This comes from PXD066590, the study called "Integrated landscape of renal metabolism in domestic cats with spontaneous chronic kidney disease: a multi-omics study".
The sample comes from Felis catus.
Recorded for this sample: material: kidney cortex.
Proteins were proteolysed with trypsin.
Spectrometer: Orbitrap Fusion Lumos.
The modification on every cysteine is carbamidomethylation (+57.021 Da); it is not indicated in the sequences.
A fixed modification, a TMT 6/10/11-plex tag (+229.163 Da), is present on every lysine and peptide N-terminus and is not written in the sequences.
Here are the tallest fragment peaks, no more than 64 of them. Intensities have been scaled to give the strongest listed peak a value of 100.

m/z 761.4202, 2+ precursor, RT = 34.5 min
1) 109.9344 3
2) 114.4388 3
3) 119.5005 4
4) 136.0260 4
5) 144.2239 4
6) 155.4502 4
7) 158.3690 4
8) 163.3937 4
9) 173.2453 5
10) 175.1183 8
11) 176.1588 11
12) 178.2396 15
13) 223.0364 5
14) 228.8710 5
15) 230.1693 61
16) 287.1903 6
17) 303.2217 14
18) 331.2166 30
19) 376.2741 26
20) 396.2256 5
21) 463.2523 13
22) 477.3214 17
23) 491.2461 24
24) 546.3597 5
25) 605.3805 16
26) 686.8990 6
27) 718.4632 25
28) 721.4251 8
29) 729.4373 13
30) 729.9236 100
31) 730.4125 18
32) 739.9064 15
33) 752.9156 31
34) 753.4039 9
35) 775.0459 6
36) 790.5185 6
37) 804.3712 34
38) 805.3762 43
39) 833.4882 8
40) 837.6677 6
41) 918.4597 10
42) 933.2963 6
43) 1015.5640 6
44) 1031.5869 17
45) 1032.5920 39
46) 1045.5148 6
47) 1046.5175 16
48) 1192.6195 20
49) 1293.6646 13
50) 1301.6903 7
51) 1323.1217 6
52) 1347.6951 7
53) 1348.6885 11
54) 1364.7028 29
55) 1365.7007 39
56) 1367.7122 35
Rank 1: TCPTDLQTK [99%]
Mods: only the fixed ones
Calculated mass: 1520.8274 Da
Precursor error: -1.0 ppm
Intensity explained: 33%
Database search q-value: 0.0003
Protein: 3'(2'),5'-bisphosphate nucleotidase 1 (BPNT1, M3XEI7)
Species: Felis catus
Observed mass: 1520.826 Da
Fragment ions: 230.1693: intact tag, 804.3712: b5, 331.2166: b1, 376.2741: y1, 718.4632: y4, 491.2461: b2, 477.3214: y2, 1031.5869: y7, 605.3805: y3, 303.2217: a1, 463.2523: a2, 833.4882: y5, 1045.5148: b7